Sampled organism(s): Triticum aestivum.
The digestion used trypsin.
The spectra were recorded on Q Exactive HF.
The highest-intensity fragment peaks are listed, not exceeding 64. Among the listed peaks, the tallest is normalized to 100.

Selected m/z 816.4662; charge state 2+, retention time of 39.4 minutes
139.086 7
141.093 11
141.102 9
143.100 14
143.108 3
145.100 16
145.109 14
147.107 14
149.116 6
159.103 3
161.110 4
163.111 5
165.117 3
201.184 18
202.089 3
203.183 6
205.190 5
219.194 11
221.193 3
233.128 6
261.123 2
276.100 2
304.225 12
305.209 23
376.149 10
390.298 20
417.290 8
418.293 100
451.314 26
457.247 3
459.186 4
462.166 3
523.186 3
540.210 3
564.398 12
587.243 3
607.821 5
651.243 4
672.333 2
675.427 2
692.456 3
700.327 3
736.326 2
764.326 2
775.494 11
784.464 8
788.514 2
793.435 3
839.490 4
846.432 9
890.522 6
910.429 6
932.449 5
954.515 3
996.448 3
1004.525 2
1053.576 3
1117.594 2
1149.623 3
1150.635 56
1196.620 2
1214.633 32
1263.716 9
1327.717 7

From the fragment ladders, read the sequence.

The precursor at m/z 816.4662 with charge 2+ has a neutral mass of 1630.918 Da.

y ladder from the C-terminus, baseline water + proton = 19.018:
y1 451.314: +432.296 = K(+304.21)
y2 564.398: +113.084 = L/I
y3 692.456: +128.058 = Q
y4 839.490: +147.034 = M(+15.99)
y5 954.515: +115.025 = D
y7 1214.633: +260.118 = a gap, perhaps L/I + M(+15.99), or P + Y
Step from the last y ion to MH+: 417.29 = L/I with the terminal +304.21

b series, N-terminal end first, starting from the mass of a proton (1.007):
b1 418.293: +417.286 = L/I with the terminal +304.21
b? 793.435: +375.142 = a gap of unknown composition

These singly charged ions give only part of the sequence: (+304.21)-L<260.118>DM(+15.99)QLK(+304.21). L stands for leucine or isoleucine, which have the same mass.

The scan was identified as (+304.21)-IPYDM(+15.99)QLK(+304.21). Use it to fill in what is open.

260.118 = PY (calculated 260.116)
Peptide mass: 1630.921 Da (calculated).

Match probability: 99%
Matched peaks:
| m/z | ion |
|---|---|
| 418.29 | b(1) |
| 1150.64 | y(7)-64 |
| 1214.63 | y(7) |
| 451.31 | y(1) |
| 305.21 | whole tag |
| 390.30 | a(1) |
| 564.40 | y(2) |
| 775.49 | y(4)-64 |
| 376.15 | internal PYD |
| 784.46 | p-64^2 |
| 890.52 | y(5)-64 |
| 607.82 | y(7)^2 |
| 839.49 | y(4) |
| 651.24 | internal PYDM(+15.99)Q |
| 793.44 | b(4) |
| 1053.58 | y(6)-64 |
| 692.46 | y(3) |
| 954.52 | y(5) |
| 1196.62 | y(7)-18 |
| 675.43 | y(3)-17 |
| 764.33 | internal PYDM(+15.99)QL |
| 1004.53 | b(6)-64 |